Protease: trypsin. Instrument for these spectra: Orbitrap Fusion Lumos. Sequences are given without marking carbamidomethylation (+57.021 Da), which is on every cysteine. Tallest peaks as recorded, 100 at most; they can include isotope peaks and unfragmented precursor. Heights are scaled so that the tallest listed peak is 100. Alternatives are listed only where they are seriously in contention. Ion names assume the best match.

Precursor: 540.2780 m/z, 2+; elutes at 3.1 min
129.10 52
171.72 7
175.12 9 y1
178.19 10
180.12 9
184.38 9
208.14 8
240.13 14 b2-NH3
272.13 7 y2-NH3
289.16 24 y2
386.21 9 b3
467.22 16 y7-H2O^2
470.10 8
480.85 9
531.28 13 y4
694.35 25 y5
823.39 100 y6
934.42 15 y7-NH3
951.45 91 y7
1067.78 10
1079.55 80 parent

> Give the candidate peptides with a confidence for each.
- KQEYLENR	confident